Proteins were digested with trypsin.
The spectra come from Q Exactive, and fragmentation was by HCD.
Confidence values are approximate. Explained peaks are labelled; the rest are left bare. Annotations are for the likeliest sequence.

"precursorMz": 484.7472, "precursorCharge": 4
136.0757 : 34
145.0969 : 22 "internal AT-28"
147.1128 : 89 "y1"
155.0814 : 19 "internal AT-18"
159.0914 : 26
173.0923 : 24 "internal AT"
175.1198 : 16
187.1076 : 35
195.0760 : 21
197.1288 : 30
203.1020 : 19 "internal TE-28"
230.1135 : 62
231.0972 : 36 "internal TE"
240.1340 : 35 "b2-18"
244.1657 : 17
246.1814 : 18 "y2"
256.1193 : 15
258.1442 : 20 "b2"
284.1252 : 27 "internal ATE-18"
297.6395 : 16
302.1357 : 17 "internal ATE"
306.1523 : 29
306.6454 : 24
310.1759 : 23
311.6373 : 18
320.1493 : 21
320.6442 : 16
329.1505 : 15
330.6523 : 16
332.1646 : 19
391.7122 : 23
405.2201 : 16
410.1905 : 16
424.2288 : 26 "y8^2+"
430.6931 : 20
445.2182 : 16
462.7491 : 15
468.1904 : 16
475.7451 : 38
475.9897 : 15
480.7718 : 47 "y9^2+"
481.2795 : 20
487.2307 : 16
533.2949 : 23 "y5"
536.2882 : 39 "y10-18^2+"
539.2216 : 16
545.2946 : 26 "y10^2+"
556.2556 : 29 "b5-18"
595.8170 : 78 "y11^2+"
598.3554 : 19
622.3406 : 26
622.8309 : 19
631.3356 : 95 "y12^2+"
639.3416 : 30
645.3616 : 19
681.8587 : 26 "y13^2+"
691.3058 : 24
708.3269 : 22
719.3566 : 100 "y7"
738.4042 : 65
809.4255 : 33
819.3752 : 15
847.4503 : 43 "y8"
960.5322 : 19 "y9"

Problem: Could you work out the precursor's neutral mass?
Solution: 1934.960 Da; that is (m/z − 1.00728) times 4.

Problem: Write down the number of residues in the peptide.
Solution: It contains 18 residues.

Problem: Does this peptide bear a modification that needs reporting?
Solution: Modifications to report: none.

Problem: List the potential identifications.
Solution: EKMNATATELKGESEAVK, 99%

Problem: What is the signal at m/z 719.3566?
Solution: The ion at m/z 719.3566 is y7, corresponding to the last 7 residues (GESEAVK), charge 1+.

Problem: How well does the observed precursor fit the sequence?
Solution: The computed m/z is 484.7478; the error is therefore -1.1 ppm.